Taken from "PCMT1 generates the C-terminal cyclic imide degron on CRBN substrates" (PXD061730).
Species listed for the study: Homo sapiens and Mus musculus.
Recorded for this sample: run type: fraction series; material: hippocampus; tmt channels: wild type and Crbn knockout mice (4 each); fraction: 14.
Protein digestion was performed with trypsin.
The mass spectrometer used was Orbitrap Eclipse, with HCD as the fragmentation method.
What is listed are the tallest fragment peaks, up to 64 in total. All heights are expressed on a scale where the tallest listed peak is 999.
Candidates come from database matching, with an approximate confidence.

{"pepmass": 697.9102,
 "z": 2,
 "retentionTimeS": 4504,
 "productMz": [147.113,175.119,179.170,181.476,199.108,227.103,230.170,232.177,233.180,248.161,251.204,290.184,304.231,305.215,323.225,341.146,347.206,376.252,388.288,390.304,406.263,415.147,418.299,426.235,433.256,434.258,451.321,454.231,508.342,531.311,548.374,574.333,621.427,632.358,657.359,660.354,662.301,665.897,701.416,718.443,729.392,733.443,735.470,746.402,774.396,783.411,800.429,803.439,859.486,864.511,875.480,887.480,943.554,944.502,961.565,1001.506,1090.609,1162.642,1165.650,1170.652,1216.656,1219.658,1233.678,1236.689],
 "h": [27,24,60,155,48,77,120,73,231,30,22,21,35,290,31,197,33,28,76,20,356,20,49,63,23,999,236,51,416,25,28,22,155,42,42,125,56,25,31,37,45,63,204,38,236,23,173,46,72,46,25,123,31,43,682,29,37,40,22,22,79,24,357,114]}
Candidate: [TMTpro]-EPENLGK[TMTpro], probability 0.99
Modified residues: a TMTpro tag on the N-terminus and a TMTpro tag on K7; Formula: C49[13C]14H105N11[15N]4O19; Calculated monoisotopic mass: 1393.8062 Da; Precursor mass error: -0.3 ppm; Explained intensity: 65%; Backbone bonds with an ion: 6 of 6; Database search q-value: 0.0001; Stretches of unproven order: none
Ions assigned:
199.108  int(PE-CO)
227.103  int(PE)
305.215  intact tag
341.146  int(PEN)
406.263  a1
434.258  b1
451.321  y1
454.231  int(PENL)
508.342  y2
531.311  b2
621.427  y3
632.358  a3
660.354  b3
718.443  y4-NH3
735.470  y4
746.402  a4
774.396  b4
859.486  a5
864.511  y5
887.480  b5
943.554  y6-H2O
944.502  b6
961.565  y6